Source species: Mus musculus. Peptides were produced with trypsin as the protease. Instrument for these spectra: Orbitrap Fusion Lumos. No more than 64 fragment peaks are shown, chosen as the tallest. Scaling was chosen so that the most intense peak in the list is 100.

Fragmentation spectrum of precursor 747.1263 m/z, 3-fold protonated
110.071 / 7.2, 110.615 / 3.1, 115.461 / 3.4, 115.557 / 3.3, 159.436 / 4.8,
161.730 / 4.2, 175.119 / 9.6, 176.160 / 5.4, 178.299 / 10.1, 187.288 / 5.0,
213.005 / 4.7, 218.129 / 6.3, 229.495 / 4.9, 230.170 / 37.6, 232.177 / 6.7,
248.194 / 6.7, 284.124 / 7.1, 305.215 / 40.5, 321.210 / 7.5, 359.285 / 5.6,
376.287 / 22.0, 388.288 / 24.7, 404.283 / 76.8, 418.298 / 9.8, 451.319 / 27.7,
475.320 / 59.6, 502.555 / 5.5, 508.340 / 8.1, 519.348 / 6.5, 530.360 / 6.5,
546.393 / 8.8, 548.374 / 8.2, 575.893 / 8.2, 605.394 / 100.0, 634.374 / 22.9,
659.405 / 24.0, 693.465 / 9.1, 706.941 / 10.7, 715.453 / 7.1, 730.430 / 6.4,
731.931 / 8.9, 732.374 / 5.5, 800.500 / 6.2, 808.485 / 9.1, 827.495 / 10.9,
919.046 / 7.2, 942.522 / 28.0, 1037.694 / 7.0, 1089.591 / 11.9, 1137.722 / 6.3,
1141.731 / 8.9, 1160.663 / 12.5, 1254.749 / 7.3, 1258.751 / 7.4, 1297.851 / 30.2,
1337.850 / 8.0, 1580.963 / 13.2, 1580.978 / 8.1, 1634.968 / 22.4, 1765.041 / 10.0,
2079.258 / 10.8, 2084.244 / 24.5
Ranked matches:
#1 (+304.21)-VAPSPAN(+0.98)FIK(+304.21)PGK(+304.21) | 99%
Modifications: a TMTpro tag on the N-terminus, deamidation on N7, a TMTpro tag on K10 and a TMTpro tag on K13; Formula: C86[13C]21H174N18[15N]6O26; Mass error: +0.6 ppm; Share of listed intensity explained: 62%; Backbone bonds with an ion: 10 of 12; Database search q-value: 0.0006; Organism: Mus musculus; Neutral mass: 2238.357 Da; Stretches of unproven order: P3-S4, P5-A6
Interpreted peaks: 451.319 [y1]; 508.340 [y2]; 605.394 [y3]; 1037.694 [y4]; 519.348 [y4^2+]; 575.893 [y5^2+]; 1297.851 [y6]; 706.941 [y7^2+]; 1580.963 [y9]; 1765.041 [y11]; 404.283 [b1]; 475.320 [b2]; 659.405 [b4]; 827.495 [b6]; 942.522 [b7]; 1089.591 [b8]; 1634.968 [b10]; 376.287 [a1]; 284.124 [internal-PAN(+0.98)]; 530.360 [internal-K(+304.21)P]; 546.393 [internal-IK(+304.21)]; 693.465 [internal-FIK(+304.21)]; 808.485 [internal-N(+0.98)FIK(+304.21)]; 305.215 [intact tag]